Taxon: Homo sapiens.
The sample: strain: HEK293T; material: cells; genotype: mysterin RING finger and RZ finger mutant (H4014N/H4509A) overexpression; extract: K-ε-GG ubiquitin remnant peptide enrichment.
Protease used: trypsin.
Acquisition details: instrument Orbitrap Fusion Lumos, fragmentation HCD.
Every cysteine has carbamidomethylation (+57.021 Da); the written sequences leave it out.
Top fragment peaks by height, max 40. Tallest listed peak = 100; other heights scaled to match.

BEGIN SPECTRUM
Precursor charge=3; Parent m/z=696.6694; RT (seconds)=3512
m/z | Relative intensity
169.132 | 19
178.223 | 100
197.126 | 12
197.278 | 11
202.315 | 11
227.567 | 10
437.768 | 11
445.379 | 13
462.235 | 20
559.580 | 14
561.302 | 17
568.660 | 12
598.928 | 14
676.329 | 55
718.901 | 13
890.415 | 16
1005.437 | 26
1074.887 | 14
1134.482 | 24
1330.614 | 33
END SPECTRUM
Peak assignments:
462.235: y4
561.302: y5
676.329: y6
890.415: y8
1005.437: y9
1134.482: y10
1330.614: y12
Possible identities:
1. MPVSTK[GG]PVEDDVDVASER | highly likely, 90%
Modifications: a diglycine remnant of ubiquitin on K6; Theoretical neutral mass: 2086.9841 Da; Bonds covered: 7 of 17; Protein: ATP-binding cassette sub-family A member 2 (ABCA2, Q9BZC7); Protein positions: 2020-2037; Taxon: Homo sapiens; Precursor neutral mass: 2086.986 Da; Residues whose order the peaks leave open: M1-K6, P7-V8, D11-V12, A15-R18